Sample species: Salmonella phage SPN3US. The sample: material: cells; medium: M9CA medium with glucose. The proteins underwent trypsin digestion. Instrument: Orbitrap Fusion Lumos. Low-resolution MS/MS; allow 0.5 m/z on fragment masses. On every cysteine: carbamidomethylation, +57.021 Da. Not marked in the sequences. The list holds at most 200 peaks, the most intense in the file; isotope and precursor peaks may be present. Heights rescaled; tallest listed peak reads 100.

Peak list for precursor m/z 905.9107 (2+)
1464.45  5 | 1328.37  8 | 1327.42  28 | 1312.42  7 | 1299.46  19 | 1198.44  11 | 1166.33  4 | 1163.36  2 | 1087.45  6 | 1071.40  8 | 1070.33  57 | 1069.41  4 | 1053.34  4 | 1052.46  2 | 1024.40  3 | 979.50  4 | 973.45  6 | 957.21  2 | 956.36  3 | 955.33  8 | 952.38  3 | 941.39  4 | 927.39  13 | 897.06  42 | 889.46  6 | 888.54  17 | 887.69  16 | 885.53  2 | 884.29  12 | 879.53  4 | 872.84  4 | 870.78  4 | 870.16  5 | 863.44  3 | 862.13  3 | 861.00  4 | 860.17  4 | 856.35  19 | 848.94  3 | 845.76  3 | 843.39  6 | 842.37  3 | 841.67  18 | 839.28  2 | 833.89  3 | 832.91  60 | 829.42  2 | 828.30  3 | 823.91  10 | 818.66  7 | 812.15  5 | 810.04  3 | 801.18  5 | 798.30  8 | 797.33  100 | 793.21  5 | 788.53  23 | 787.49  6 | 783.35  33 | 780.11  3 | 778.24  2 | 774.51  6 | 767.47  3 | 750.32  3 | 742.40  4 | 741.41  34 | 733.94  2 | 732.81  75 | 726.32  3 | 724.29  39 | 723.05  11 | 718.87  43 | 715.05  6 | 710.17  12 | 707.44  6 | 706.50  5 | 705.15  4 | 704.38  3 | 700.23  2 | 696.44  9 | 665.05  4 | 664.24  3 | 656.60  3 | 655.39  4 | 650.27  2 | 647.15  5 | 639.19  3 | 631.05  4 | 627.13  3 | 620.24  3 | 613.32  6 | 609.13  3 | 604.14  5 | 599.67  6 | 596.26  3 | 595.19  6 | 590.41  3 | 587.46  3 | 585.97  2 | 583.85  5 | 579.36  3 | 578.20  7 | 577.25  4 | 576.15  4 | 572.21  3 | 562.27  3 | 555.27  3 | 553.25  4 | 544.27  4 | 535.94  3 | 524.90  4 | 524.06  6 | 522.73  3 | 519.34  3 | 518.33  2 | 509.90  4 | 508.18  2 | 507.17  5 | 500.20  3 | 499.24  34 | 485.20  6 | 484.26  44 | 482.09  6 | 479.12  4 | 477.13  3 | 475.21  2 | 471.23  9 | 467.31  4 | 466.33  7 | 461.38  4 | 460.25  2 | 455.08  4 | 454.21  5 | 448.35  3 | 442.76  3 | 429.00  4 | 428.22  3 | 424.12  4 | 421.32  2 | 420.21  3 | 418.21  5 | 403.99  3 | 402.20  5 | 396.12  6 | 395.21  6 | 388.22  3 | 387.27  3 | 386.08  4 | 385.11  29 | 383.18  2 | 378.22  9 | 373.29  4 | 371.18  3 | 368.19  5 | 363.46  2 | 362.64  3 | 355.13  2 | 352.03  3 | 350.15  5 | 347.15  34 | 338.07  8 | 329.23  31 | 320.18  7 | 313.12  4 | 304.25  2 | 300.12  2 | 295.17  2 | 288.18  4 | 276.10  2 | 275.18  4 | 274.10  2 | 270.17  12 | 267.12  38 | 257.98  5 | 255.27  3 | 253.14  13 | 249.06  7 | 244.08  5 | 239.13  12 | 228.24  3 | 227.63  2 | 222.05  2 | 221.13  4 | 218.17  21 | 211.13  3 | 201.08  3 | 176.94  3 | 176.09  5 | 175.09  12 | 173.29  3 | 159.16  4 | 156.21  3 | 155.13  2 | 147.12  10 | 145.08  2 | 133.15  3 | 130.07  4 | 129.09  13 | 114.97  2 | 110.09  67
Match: LRDNPQCADQEHEAK
Confidence: very strong
Chemical formula: C72H115N25O28S; Monoisotopic mass: 1809.8064 Da; Matched intensity: 51%; Cleavages seen: 12 of 14; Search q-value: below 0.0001; Stretches of unproven order: L1-R2, P5-Q6
Identified fragments:
| m/z | ion |
|---|---|
| 110.09 | imm(H) |
| 129.09 | y1-H2O |
| 147.12 | y1 |
| 218.17 | y2 |
| 253.14 | b2-NH3 |
| 270.17 | b2 |
| 347.15 | y3 |
| 368.19 | b3-NH3 |
| 385.11 | b3 |
| 386.08 | b3 13C |
| 471.23 | a4 |
| 484.26 | y4 |
| 485.20 | y4 13C |
| 499.24 | b4 |
| 500.20 | b4 13C |
| 613.32 | y5 |
| 696.44 | a6 |
| 724.29 | b6 |
| 732.81 | b12^2+ |
| 741.41 | y6 |
| 742.40 | y6 13C |
| 797.33 | b13^2+ |
| 832.91 | b14^2+ |
| 856.35 | y7 |
| 884.29 | b7 |
| 897.06 | prec-H2O^2+ |
| 927.39 | y8 |
| 955.33 | b8 |
| 956.36 | b8 13C |
| 1052.46 | b9-H2O |
| 1069.41 | y9-H2O |
| 1070.33 | b9 |
| 1071.40 | b9 13C |
| 1087.45 | y9 |
| 1198.44 | b10 |
| 1299.46 | a11 |
| 1327.42 | b11 |
| 1328.37 | b11 13C |